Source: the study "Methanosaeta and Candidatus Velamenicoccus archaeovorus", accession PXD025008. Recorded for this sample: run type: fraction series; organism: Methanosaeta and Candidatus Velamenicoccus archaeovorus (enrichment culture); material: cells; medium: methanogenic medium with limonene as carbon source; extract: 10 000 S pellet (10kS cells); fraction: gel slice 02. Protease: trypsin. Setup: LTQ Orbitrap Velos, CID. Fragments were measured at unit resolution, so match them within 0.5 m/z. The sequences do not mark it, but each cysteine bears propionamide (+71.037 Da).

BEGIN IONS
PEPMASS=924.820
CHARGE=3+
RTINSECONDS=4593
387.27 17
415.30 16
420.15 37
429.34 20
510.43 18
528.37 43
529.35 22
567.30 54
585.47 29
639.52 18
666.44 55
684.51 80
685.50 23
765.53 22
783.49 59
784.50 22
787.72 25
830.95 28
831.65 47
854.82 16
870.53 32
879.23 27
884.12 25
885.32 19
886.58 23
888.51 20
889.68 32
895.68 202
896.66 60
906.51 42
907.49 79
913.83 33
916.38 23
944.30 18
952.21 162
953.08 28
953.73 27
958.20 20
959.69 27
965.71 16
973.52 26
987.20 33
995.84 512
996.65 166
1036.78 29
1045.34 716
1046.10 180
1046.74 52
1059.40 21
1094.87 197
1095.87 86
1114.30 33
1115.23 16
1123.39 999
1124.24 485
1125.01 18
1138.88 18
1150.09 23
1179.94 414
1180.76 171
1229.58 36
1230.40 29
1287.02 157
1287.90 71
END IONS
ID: VTDVLGVVSLESEIMEVFEGHTLIR
ID confidence: 99%
Also possible: none in contention
PTMs: none | Chemical formula: C123H202N30O40S | Monoisotopic mass: 2771.4415 Da | Backbone bonds with an ion: 9 of 24 | Order not shown by the fragments: V1-T2, D3-V4, S12-R25
Identified fragments:
- b4, 415.30
- b5, 528.37
- b6-H2O, 567.30
- b6, 585.47
- b7, 684.51
- b7 13C, 685.50
- b8-H2O, 765.53
- b8, 783.49
- b8 13C, 784.50
- y14^2+, 830.95
- b9, 870.53
- y15^2+, 895.68
- y16^2+, 952.21
- y17^2+, 995.84
- y18^2+, 1045.34
- y19^2+, 1094.87
- y20^2+, 1123.39
- y21^2+, 1179.94
- y23^2+, 1287.02